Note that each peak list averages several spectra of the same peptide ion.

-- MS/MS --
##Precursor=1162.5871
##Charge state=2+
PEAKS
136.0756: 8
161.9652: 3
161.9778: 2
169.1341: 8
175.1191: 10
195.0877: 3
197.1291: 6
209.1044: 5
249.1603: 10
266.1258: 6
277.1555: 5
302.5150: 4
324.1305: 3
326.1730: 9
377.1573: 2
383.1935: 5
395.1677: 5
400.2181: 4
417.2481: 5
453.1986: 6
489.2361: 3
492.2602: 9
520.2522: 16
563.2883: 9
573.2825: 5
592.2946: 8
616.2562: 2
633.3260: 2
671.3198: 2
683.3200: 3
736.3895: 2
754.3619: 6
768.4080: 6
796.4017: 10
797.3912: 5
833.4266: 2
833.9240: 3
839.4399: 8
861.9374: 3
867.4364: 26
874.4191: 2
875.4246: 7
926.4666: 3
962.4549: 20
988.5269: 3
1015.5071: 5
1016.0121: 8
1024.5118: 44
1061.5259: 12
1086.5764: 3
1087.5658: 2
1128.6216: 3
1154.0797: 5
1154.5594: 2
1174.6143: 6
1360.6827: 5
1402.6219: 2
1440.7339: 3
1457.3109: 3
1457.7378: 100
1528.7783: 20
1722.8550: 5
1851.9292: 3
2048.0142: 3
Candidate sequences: {"YIPVEGHAPWLVSGNASELER": "99%"}
Modifications: none | Molecular formula: C105H158N28O32 | Theoretical neutral mass: 2323.1597 Da | Explained intensity: 82% | Bonds covered: 14 of 20 | Order not fixed by the main ion series: Y1-I2, P3-V4, G14-A16, S17-E18, L19-E20
Ions assigned:
- 136.0756: imm. Y
- 169.1341: internal-PV-CO
- 175.1191: y1
- 195.0877: internal-GH
- 197.1291: internal-PV
- 209.1044: internal-HA
- 249.1603: a2
- 266.1258: internal-GHA
- 277.1555: b2
- 324.1305: internal-EGH
- 326.1730: internal-PVE
- 383.1935: internal-PVEG
- 395.1677: internal-EGHA
- 400.2181: y3-NH3
- 417.2481: y3
- 520.2522: internal-PVEGH
- 633.3260: y5
- 768.4080: a7
- 796.4017: b7
- 833.4266: y15^2+
- 833.9240: y15^2+ iso1
- 839.4399: a8
- 861.9374: y16^2+
- 867.4364: b8
- 875.4246: y8
- 926.4666: y17^2+
- 962.4549: y9
- 1015.5071: y19-H2O^2+
- 1016.0121: y19-NH3^2+
- 1024.5118: y19^2+
- 1061.5259: y10
- 1154.0797: precursor-NH3^2+
- 1174.6143: y11
- 1360.6827: y12
- 1440.7339: y13-NH3
- 1457.7378: y13
- 1528.7783: y14
- 1722.8550: y16
- 1851.9292: y17
- 2048.0142: y19

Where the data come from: The sample is from Escherichia coli. How were the ions fragmented? By HCD.